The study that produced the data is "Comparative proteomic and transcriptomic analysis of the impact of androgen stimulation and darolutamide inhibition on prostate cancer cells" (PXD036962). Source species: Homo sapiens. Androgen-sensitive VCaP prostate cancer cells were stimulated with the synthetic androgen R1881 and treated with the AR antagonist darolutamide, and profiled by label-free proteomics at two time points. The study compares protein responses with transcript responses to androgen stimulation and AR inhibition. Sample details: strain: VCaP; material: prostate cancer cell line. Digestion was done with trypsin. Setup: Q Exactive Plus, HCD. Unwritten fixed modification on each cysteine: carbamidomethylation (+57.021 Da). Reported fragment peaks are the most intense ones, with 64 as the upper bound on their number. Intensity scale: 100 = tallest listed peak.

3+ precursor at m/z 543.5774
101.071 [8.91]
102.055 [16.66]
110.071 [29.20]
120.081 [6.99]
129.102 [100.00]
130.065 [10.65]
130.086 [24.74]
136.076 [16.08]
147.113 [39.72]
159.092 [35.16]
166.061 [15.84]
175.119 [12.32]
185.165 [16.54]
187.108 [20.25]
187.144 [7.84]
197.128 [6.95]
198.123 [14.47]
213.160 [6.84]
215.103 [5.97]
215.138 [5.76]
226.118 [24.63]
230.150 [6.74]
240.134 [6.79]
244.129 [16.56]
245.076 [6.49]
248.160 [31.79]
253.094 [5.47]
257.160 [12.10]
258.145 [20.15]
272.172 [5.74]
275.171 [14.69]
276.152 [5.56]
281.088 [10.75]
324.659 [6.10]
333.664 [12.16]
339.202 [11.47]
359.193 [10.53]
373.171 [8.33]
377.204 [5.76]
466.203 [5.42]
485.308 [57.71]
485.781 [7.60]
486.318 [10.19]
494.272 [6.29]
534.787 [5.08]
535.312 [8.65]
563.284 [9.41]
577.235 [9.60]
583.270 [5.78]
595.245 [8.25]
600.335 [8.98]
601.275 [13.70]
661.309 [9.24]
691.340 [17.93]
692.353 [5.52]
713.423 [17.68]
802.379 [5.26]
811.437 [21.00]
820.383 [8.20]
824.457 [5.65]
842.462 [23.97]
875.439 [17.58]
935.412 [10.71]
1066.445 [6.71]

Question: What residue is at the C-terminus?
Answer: The residue is lysine (K).

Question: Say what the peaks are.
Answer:
* 147.113 = y1
* 248.160 = y2
* 377.204 = y3
* 563.284 = y4
* 691.340 = y6
* 820.383 = y7
* 935.412 = y8
* 166.061 = b1
* 281.088 = b2
* 466.203 = b4
* 595.245 = b5
* 1066.445 = b10
* 129.102 = y1-H2O
* 130.086 = y1-NH3
* 230.150 = y2-H2O
* 359.193 = y3-H2O
* 802.379 = y7-H2O
* 577.235 = b5-H2O
* 253.094 = a2
* 102.055 = imm(E)
* 110.071 = imm(H)
* 159.092 = imm(W)

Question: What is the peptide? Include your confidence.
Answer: (fo)-HDGKEVDEGAWETK
Estimated confidence: 85%

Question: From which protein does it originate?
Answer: Protein LYRIC (MTDH, Q86UE4), residues 182 to 195.